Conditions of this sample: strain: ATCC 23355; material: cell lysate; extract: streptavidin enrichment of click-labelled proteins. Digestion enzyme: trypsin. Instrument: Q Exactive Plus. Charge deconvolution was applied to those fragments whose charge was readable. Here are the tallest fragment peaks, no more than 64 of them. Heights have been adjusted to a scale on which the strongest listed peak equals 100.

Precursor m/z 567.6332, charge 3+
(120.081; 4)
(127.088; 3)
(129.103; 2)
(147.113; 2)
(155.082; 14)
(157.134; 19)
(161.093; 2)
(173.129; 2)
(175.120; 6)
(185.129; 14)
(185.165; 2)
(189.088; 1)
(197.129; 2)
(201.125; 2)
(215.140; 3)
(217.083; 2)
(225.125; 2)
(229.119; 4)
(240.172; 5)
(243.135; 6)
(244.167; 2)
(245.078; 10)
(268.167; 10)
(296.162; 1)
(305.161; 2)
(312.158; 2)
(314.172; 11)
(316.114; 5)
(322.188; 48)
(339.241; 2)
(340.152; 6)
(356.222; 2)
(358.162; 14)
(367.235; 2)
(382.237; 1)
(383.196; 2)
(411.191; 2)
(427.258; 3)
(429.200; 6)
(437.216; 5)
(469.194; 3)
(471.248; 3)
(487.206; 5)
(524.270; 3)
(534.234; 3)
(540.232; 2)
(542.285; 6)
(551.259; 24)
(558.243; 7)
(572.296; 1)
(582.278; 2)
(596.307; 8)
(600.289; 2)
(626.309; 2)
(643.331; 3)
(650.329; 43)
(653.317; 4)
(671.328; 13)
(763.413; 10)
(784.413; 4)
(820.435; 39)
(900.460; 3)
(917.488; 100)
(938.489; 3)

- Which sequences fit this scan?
  ALELDEIPGIVNDFR
Estimated confidence: 99%

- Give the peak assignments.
  175.120 -> y1 +R, 322.188 -> y2 +F, 437.216 -> y3 +D, 551.259 -> y4 +N, 650.329 -> y5 +V, 763.413 -> y6 +I, 820.435 -> y7 +G, 917.488 -> y8 +P, 185.129 -> b2 +AL, 314.172 -> b3 +E, 427.258 -> b4 +L, 542.285 -> b5 +D, 671.328 -> b6 +E, 784.413 -> b7 +I, 938.489 -> b9 +PG, 305.161 -> y2-NH3, 534.234 -> y4-NH3, 900.460 -> y8-NH3, 296.162 -> b3-H2O, 524.270 -> b5-H2O, 653.317 -> b6-H2O, 157.134 -> a2, 643.331 -> a6, 127.088 -> internal-PG-CO, 155.082 -> internal-PG, 201.125 -> internal-LD-CO, 215.140 -> internal-LE-CO, 217.083 -> internal-DE-CO, 225.125 -> internal-LE-H2O, 229.119 -> internal-LD, 243.135 -> internal-LE, 245.078 -> internal-DE, 268.167 -> internal-IPG, 340.152 -> internal-ELD-H2O, 356.222 -> internal-LEL, 358.162 -> internal-ELD, 367.235 -> internal-PGIV, 471.248 -> internal-LELD, 487.206 -> internal-ELDE, 596.307 -> internal-PGIVND, 120.081 -> immonium F

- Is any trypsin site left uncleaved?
  There are none.

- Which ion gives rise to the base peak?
  m/z 917.488 is y8: the last 8 residues (PGIVNDFR), charge 1+.

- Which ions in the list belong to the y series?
  y1, y2, y3, y4, y5, y6, y7 and y8.